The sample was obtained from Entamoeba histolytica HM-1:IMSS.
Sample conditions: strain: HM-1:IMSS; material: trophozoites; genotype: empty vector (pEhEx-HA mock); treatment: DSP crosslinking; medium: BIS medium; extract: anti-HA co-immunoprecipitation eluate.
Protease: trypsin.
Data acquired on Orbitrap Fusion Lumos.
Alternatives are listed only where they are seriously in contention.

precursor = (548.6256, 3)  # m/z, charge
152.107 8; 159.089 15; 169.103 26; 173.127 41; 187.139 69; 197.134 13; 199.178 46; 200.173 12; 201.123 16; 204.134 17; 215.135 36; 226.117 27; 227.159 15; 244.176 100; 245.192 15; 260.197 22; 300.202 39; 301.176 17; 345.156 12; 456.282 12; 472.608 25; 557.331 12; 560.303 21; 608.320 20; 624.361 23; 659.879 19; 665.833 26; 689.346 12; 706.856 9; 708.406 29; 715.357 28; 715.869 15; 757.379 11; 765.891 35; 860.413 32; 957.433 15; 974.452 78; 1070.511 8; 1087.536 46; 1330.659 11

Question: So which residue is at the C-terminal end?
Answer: Lysine [K].

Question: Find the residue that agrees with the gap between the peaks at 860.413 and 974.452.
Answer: The spacing of 114.039 matches asparagine (N), whose residue mass is 114.043.

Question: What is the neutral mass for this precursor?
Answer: Result 1642.855 Da; calc: (m/z − 1.00728) × 3.

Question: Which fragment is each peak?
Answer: y9+ 974.452; y10+ 1087.536; int(TV-CO) 173.127; y14++ 765.891; y8+ 860.413; y12++ 665.833; y2+ 260.197; y5+ 560.303; y11++ 608.320; int(TV) 201.123; y9-NH3+ 957.433; b5+ 557.331; int(VDKI) 456.282; y6+ 689.346; y12+ 1330.659; y14-NH3++ 757.379; y13-NH3++ 706.856; y10-NH3+ 1070.511

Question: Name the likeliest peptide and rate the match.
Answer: {"ITVDKINGNEGNELK": "firm"}

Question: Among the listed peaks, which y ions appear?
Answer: y2, y5, y6, y8, y9, y10, y11, y12 and y14.

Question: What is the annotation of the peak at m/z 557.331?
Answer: m/z 557.331 is labelled b5+, which refers to the first 5 residues (ITVDK), charge 1+.